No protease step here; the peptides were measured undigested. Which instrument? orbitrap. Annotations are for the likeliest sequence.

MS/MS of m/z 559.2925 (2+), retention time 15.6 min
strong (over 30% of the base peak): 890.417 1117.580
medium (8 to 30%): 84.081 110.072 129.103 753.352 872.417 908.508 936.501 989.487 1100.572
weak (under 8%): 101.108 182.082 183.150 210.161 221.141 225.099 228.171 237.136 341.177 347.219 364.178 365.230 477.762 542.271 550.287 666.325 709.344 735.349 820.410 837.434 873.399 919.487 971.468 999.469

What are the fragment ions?
182.082: y(1), 666.325: y(5), 753.352: y(6), 890.417: y(7), 989.487: y(8), 228.171: b(2), 365.230: b(3), 837.434: b(7), 936.501: b(8), 735.349: y(6)-H2O, 971.468: y(8)-H2O, 210.161: b(2)-H2O, 347.219: b(3)-H2O, 820.410: b(7)-NH3, 101.108: a(1), 908.508: a(8), 550.287: precursor-H2O++, 1117.580: precursor, 225.099: internal HS, 237.136: internal VH, 84.081: imm K-NH3, 110.072: imm H

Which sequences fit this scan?
KVHSDRNVY
Match confidence: 0.99

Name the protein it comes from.
Epsilon-sarcoglycan (SGCE, O43556), residues 43 to 51.

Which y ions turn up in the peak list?
y1, y5, y6, y7 and y8.

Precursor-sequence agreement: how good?
theoretical_mz=559.2911; error=+2.5 ppm.

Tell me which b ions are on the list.
b2, b3, b7 and b8.